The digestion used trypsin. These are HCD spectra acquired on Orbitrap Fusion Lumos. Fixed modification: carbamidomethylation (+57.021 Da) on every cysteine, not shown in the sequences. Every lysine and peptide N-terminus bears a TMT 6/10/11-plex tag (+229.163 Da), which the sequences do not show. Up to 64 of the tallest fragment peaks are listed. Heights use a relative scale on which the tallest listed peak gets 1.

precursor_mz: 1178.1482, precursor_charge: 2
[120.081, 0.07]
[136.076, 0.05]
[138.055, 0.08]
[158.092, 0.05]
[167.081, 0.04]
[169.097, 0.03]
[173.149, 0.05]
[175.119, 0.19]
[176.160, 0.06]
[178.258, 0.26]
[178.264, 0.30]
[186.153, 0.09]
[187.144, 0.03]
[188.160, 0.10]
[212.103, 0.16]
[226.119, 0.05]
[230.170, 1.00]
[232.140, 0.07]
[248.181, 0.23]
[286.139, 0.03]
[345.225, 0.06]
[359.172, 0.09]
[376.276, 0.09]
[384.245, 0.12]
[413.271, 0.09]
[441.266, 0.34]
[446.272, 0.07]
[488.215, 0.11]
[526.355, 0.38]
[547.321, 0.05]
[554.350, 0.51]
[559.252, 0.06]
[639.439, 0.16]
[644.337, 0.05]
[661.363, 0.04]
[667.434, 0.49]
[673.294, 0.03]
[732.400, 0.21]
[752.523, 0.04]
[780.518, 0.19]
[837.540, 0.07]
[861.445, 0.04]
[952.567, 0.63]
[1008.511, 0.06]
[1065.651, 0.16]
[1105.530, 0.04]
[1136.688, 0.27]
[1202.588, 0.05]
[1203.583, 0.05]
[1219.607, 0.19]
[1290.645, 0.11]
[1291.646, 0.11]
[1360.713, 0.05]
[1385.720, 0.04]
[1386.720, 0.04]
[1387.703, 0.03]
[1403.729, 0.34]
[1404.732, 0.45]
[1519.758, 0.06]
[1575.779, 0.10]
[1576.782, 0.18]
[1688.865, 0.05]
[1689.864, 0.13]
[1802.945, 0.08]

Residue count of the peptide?
A total of 21 residues.

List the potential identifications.
  PGGLLLGDLAPNFEANTTIGR | 99%

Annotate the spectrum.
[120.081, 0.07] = immonium F
[136.076, 0.05] = none
[138.055, 0.08] = none
[158.092, 0.05] = y1-17
[167.081, 0.04] = none
[169.097, 0.03] = internal AP
[173.149, 0.05] = none
[175.119, 0.19] = y1
[176.160, 0.06] = none
[178.258, 0.26] = none
[178.264, 0.30] = none
[186.153, 0.09] = none
[187.144, 0.03] = none
[188.160, 0.10] = none
[212.103, 0.16] = internal PN
[226.119, 0.05] = none
[230.170, 1.00] = intact tag
[232.140, 0.07] = y2
[248.181, 0.23] = none
[286.139, 0.03] = internal LGD
[345.225, 0.06] = y3
[359.172, 0.09] = internal PNF
[376.276, 0.09] = none
[384.245, 0.12] = b2
[413.271, 0.09] = a3
[441.266, 0.34] = b3
[446.272, 0.07] = y4
[488.215, 0.11] = internal PNFE
[526.355, 0.38] = a4
[547.321, 0.05] = y5
[554.350, 0.51] = b4
[559.252, 0.06] = internal PNFEA
[639.439, 0.16] = a5
[644.337, 0.05] = y6-17
[661.363, 0.04] = y6
[667.434, 0.49] = b5
[673.294, 0.03] = internal PNFEAN
[732.400, 0.21] = y7
[752.523, 0.04] = a6
[780.518, 0.19] = b6
[837.540, 0.07] = b7
[861.445, 0.04] = y8
[952.567, 0.63] = b8
[1008.511, 0.06] = y9
[1065.651, 0.16] = b9
[1105.530, 0.04] = y10-17
[1136.688, 0.27] = b10
[1202.588, 0.05] = y11-17
[1203.583, 0.05] = y11-17 isotope
[1219.607, 0.19] = y11
[1290.645, 0.11] = y12
[1291.646, 0.11] = y12 isotope
[1360.713, 0.05] = none
[1385.720, 0.04] = y13-18
[1386.720, 0.04] = y13-18 isotope
[1387.703, 0.03] = none
[1403.729, 0.34] = y13
[1404.732, 0.45] = y13 isotope
[1519.758, 0.06] = none
[1575.779, 0.10] = y15
[1576.782, 0.18] = y15 isotope
[1688.865, 0.05] = y16
[1689.864, 0.13] = none
[1802.945, 0.08] = none

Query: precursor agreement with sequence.
Theoretical m/z = 1178.1471, thus error = +0.9 ppm.

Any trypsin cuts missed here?
Zero.

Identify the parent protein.
Peroxiredoxin-6 (Prdx6, A0A8C2LBB3), residues 2 to 22.